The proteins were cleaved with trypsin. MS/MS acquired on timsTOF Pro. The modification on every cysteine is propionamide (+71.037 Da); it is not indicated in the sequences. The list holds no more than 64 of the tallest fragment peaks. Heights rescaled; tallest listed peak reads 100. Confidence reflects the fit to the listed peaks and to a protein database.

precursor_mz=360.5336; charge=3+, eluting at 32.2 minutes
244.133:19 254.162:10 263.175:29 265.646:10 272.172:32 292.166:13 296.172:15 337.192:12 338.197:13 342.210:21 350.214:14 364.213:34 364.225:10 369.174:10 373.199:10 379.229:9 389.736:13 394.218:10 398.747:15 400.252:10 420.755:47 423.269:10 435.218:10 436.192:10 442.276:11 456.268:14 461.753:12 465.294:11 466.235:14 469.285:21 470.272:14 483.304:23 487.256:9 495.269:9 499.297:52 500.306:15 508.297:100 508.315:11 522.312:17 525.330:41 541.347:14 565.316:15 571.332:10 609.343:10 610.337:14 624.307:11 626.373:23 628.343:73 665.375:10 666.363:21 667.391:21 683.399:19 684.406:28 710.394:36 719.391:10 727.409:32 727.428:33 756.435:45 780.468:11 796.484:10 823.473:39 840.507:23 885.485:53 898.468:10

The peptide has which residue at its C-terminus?
Arginine, written R.

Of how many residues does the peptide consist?
It contains 10 residues.

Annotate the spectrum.
* 272.172 = y2
* 442.276 = y4
* 499.297 = y5
* 628.343 = y6
* 756.435 = y7
* 885.485 = y8
* 254.162 = y2-18
* 610.337 = y6-18
* 435.218 = b4-17

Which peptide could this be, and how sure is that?
PPEKEGGLPR, probability 99%

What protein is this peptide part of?
Plasma membrane calcium-transporting ATPase 4 (ATP2B4, P23634), residues 520 to 529; the same sequence is also encoded elsewhere (other genes: 1).

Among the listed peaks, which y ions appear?
y2, y4, y5, y6, y7 and y8.

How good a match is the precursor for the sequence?
The calculated m/z equals 360.5330; accordingly, the error equals +1.7 ppm.